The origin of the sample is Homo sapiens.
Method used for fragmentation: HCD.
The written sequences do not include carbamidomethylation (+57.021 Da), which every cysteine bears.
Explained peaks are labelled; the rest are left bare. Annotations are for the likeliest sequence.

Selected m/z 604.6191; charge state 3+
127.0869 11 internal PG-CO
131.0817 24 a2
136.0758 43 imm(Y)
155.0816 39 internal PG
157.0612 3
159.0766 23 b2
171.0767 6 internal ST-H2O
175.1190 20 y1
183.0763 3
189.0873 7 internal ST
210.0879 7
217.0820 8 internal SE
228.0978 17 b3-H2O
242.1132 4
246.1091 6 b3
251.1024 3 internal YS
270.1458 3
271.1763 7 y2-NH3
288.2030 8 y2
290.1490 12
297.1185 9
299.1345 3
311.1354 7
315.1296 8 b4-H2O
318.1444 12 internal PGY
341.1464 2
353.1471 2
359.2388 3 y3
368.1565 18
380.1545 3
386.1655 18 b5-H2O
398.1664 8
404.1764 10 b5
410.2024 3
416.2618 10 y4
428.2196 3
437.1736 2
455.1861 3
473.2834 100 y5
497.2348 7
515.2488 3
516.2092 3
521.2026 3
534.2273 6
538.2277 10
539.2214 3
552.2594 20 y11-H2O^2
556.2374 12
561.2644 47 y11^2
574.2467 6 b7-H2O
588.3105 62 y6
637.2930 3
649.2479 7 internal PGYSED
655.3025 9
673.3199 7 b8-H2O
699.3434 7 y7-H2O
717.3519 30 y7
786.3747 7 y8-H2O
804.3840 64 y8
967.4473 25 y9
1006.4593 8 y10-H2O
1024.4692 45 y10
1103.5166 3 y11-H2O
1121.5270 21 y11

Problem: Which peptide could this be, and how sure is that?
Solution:
1. SASSASTVPGYSEDGGALR, almost certain, 99%